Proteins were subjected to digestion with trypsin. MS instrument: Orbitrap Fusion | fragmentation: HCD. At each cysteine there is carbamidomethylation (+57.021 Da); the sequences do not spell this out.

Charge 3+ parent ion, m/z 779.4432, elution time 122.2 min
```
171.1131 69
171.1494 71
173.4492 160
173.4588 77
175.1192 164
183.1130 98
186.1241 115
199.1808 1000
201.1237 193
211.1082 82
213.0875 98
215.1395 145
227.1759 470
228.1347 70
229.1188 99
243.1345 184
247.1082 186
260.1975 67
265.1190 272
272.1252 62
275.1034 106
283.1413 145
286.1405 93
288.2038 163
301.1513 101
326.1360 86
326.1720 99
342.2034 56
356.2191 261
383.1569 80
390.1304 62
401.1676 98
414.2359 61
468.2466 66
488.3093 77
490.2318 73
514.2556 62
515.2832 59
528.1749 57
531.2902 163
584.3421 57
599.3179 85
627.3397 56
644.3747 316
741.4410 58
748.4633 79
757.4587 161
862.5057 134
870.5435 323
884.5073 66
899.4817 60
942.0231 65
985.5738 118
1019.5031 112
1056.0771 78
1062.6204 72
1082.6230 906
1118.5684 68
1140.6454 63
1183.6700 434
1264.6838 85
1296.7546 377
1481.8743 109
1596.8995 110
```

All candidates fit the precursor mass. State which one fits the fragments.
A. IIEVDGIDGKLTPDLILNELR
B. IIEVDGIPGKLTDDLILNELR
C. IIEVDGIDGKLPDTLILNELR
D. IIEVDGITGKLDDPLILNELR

A
Matched b and y ions stand at 16 for A, 11 for B, 14 for C and 12 for D.

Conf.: high
Assignments: 199.1808 a2, 1082.6230 y9, 227.1759 b2, 1183.6700 y10, 1296.7546 y11, 870.5435 y7, 644.3747 y5, 356.2191 b3, 201.1237 internal EV-CO, 243.1345 internal IE, 175.1192 y1, 531.2902 y4, 288.2038 y2, 757.4587 y6, 215.1395 internal LT, 985.5738 y8, 186.1241 internal GK, 1596.8995 y14, 1481.8743 y13, 301.1513 internal DGK, 326.1720 internal PDL, 229.1188 internal EV, 401.1676 internal EVDG, 213.0875 internal PD, 286.1405 internal DGI, 211.1082 internal EV-H2O, 228.1347 internal LN, 171.1131 internal GI, 272.1252 internal VDG, 414.2359 internal IDGK, 741.4410 y13++, 627.3397 b6, 342.2034 internal IEV